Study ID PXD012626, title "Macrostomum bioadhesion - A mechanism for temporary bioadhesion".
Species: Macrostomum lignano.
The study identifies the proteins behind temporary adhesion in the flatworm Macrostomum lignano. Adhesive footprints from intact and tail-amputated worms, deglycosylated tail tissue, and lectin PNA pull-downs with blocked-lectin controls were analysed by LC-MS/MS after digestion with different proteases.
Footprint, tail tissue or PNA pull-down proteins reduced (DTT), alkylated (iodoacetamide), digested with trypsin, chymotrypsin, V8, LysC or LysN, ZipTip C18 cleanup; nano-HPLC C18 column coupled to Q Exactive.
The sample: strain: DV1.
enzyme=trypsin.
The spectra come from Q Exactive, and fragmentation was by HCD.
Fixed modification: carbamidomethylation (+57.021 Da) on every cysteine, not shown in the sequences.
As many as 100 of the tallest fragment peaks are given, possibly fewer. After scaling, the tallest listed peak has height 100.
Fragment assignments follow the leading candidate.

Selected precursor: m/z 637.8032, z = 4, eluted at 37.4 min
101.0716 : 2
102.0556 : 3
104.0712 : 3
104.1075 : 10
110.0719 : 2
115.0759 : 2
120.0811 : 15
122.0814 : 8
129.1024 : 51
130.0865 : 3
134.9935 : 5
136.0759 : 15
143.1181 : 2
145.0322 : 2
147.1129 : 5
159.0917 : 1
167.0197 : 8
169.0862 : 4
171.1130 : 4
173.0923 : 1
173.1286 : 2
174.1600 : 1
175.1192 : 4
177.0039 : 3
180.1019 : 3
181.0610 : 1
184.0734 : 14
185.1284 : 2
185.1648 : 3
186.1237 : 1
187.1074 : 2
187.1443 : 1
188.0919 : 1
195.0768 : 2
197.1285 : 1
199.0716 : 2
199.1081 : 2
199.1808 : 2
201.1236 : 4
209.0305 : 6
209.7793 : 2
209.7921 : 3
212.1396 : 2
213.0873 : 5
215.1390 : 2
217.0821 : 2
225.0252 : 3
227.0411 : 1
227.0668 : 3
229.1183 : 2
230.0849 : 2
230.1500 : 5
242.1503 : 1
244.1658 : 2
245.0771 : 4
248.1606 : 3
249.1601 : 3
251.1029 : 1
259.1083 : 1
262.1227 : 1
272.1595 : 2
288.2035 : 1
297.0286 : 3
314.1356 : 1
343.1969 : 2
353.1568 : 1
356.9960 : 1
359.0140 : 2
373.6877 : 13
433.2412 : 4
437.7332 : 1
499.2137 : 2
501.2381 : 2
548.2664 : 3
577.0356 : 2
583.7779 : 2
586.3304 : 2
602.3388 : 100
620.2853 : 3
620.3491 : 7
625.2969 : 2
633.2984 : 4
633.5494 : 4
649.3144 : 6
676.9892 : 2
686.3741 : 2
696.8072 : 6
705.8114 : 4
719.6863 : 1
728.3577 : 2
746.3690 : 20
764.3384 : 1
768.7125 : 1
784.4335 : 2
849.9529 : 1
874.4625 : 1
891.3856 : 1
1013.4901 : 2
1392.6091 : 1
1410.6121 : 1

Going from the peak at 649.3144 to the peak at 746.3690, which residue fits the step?
The gap comes to 97.0546. The residue that fits is proline (P), residue mass 97.0528.

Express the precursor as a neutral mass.
Neutral mass: 2547.184 Da; formula: (m/z − 1.00728) × 4.

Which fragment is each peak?
y1 +K = 147.1129, y2 +T = 248.1606, y4 +GQ = 433.2412, y5 +D = 548.2664, y6 +T = 649.3144, y7 +P = 746.3690, y7^2+ = 373.6877, y8 +K = 874.4625, y8^2+ = 437.7332, y17^3+ = 676.9892, y18^3+ +K = 719.6863, y19^3+ +F = 768.7125, b2 +ED = 245.0771, b11 = 1410.6121, b11^2+ = 705.8114, y1-18 = 129.1024, y1-17 = 130.0865, y2-18 = 230.1500, y3-17^2+ = 180.1019, y7-18 = 728.3577, b2-18 = 227.0668, b8-18^2+ = 501.2381, b11-18 = 1392.6091, b11-18^2+ = 696.8072, a1 = 102.0556, a2 = 217.0821, parent-18^4+ = 633.2984, parent-17^4+ = 633.5494, internal PTD = 314.1356, internal PTDGQ = 499.2137, Q immonium = 101.0716, F immonium = 120.0811, Y immonium = 136.0759

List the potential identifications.
EDFKDRIDEFDYTKPTDGQTK
Probability correct: 99%
Other contenders: none in contention

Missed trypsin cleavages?
After K4 and R6; 2 in total.